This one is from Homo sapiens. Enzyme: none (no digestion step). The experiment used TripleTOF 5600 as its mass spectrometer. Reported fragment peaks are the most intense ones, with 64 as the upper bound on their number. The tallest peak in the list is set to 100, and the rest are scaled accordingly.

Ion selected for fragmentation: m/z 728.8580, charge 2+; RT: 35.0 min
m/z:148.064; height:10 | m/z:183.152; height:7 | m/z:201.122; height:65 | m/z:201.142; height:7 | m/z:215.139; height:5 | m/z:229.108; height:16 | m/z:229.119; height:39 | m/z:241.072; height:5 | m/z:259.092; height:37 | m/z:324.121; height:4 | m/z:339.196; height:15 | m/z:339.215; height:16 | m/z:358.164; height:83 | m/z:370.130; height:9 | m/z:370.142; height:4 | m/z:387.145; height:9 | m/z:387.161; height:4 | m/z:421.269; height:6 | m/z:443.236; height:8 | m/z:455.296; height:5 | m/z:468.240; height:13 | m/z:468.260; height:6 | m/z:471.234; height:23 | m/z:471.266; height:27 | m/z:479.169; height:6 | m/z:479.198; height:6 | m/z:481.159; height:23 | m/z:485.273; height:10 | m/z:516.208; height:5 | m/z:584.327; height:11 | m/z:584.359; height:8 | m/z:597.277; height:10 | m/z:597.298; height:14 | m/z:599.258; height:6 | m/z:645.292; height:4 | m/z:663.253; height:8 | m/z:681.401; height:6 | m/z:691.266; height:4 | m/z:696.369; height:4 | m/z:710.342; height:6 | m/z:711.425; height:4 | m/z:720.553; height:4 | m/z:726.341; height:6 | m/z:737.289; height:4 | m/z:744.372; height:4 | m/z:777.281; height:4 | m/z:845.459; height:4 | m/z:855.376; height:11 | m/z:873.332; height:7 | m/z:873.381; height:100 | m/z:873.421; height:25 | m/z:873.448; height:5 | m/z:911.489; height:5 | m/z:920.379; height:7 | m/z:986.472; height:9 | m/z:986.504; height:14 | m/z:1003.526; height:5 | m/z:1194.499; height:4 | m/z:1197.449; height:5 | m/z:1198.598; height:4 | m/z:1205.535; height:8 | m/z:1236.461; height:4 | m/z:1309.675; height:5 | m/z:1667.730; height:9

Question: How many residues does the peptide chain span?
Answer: Its length is 12 residues.

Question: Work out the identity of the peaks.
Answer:
- 663.253: y5
- 873.381: y7
- 986.472: y8
- 229.119: b2
- 358.164: b3
- 584.327: b5
- 1309.675: b11
- 259.092: y2-H2O
- 855.376: y7-H2O
- 201.122: a2

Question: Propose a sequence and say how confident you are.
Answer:
1. DIEIIPIQEEEE, very high, 99%

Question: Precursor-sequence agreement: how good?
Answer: Referenced to the computed m/z of 728.8563, the error is +2.3 ppm.

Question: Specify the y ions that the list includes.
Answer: y5, y7 and y8.

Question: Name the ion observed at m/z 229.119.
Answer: Ion: b2. m/z: 229.119. Corresponds to the first 2 residues (DI), charge 1+.

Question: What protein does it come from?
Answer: B-lymphocyte antigen CD20 (MS4A1, P11836), residues 261 to 272.